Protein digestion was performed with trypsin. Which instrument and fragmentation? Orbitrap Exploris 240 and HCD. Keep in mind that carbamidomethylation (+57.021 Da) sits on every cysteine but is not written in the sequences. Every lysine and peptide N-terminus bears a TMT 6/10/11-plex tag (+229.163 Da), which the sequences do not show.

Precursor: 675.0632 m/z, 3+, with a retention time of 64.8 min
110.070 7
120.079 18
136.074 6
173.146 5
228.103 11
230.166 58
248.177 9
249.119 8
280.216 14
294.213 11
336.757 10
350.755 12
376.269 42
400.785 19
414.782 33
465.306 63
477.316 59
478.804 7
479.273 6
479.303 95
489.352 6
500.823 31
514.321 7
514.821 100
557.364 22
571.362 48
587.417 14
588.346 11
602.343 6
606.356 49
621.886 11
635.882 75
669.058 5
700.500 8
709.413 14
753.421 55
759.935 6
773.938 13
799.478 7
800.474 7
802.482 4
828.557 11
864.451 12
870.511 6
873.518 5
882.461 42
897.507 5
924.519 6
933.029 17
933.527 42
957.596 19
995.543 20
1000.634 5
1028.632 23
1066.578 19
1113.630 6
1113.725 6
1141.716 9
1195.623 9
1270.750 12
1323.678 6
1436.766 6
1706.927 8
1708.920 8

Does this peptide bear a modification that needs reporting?
No, none.

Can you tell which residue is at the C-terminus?
That is lysine (K).

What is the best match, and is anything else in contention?
KLQEALEFETK
Reliability: 0.99
Close rivals: none found

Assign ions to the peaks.
* 120.079 = immonium F
* 230.166 = cleaved tag
* 294.213 = b1^2
* 350.755 = b2^2
* 376.269 = y1
* 414.782 = b3^2
* 477.316 = y2
* 479.303 = b4^2
* 514.821 = b5^2
* 571.362 = b6^2
* 587.417 = b1
* 588.346 = y3-H2O
* 606.356 = y3
* 635.882 = b7^2
* 669.058 = precursor-H2O^3
* 700.500 = b2
* 709.413 = b8^2
* 753.421 = y4
* 773.938 = b9^2
* 828.557 = b3
* 864.451 = y5-H2O
* 882.461 = y5
* 957.596 = b4
* 995.543 = y6
* 1000.634 = a5
* 1028.632 = b5
* 1066.578 = y7
* 1113.725 = a6
* 1141.716 = b6
* 1195.623 = y8
* 1270.750 = b7
* 1323.678 = y9
* 1436.766 = y10

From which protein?
Dachshund homolog 1 (Dach1, Q9QYB2), residues 684 to 694.

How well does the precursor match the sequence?
Since the calculated m/z is 675.0729, the error works out to -14.4 ppm.